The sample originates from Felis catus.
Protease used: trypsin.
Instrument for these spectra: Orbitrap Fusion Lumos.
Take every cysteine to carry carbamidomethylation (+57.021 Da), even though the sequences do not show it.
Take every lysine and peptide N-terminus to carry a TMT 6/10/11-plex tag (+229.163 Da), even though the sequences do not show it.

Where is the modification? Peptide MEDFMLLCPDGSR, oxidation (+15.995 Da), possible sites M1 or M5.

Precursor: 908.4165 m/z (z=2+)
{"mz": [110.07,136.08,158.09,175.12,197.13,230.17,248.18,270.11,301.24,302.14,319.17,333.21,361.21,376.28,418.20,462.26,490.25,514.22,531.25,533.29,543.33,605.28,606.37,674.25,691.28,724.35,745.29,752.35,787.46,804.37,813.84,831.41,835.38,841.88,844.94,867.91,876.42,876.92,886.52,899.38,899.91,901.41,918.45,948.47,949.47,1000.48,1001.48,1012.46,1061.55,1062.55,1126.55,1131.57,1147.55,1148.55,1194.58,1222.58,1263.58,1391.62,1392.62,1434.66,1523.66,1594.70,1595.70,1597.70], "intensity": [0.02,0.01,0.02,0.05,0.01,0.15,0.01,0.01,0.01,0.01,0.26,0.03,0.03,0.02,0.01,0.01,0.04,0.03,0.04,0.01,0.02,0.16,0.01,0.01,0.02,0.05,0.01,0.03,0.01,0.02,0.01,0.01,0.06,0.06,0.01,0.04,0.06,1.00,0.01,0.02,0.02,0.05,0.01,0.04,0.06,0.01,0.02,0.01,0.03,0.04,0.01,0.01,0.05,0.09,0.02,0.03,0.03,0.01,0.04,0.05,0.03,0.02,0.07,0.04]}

M5 fits b2 at 490.25, b3 at 605.28 and b4 at 752.35; the alternative, M1, fails to. The peptide is MEDFM[Oxidation]LLCPDGSR, with the modification on M5.

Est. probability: 0.99
Fragment annotation: 158.09 -> y1-NH3; 175.12 -> y1; 230.17 -> cleaved tag; 270.11 -> int PDG; 302.14 -> y3-NH3; 319.17 -> y3; 333.21 -> a1; 361.21 -> b1; 462.26 -> a2; 490.25 -> b2; 514.22 -> y5-NH3; 531.25 -> y5; 605.28 -> b3; 674.25 -> y6-NH3; 691.28 -> y6; 724.35 -> a4; 752.35 -> b4; 804.37 -> y7; 835.38 -> b5-CH4SO; 876.42 -> p-CH4SO^2; 899.38 -> b5; 948.47 -> b6-CH4SO; 1000.48 -> y9-CH4SO; 1012.46 -> b6; 1061.55 -> b7-CH4SO; 1147.55 -> y10-CH4SO; 1391.62 -> y12-CH4SO